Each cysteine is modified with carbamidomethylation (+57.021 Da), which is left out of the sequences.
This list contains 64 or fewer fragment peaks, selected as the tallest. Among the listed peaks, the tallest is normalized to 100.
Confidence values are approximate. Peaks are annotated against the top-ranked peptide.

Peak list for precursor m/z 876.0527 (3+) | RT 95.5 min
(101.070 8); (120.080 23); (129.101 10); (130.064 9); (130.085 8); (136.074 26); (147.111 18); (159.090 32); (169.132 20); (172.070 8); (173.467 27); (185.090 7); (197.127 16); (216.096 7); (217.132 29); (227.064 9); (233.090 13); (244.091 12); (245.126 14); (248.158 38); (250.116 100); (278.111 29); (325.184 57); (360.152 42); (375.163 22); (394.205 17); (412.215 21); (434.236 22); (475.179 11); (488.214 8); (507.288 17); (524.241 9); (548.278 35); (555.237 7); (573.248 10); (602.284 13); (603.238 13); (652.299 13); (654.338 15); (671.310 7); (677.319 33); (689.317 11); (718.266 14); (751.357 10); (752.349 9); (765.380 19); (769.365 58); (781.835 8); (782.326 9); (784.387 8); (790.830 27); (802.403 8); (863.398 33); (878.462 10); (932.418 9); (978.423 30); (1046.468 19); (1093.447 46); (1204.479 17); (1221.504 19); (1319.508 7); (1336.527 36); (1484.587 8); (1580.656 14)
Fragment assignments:
147.11: y1 +K
248.16: y2 +T
434.24: y3 +W
548.28: y4 +N
677.32: y5 +E
863.40: y6 +W
978.42: y7 +D
1093.45: y8 +D
1221.50: y9 +Q
1336.53: y10 +D
1580.66: y12 +PF
790.83: y12^2
278.11: b2 +NY
375.16: b3 +P
602.28: b5 +VQ
689.32: b6 +S
802.40: b7 +I
1046.47: b9 +ED
129.10: y1-H2O
130.09: y1-NH3
1204.48: y9-NH3
1319.51: y10-NH3
671.31: b6-H2O
784.39: b7-H2O
250.12: a2
169.13: PV-CO internal
197.13: PV internal
216.10: QS internal
217.13: PF-CO internal
244.09: DQ internal
245.13: PF internal
325.18: PVQ internal
360.15: DPF internal
412.22: PVQS internal
475.18: DPFD internal
603.24: PFDQD internal
654.34: PVQSIE internal
718.27: PFDQDD internal
101.07: imm. Q
120.08: imm. F
136.07: imm. Y
159.09: imm. W
First choice: NYPVQSIEDPFDQDDWENWTK
Certainty: 0.99
Molecular formula: C118H160N28O41; Monoisotopic mass: 2625.1296 Da; Matched intensity: 77%; Cleavages seen: 16 of 20; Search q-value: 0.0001; From protein: Beta-enolase (H4Q32_026773, A0ABQ8KZD5); Protein's organism: Labeo rohita; Order taken from the database: N1-Y2, V4-Q5, E8-D9, P10-F11

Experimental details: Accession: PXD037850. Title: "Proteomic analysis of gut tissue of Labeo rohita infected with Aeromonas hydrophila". Species of origin: Labeo rohita. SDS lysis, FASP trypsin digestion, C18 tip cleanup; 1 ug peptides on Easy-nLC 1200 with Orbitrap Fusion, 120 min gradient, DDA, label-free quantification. Conditions of this sample: material: intestine tissue; treatment: vehicle (PBS injection); time: 48 hours post infection. Digestion protease: trypsin. Tandem mass spectra were obtained on Orbitrap Fusion by means of HCD fragmentation.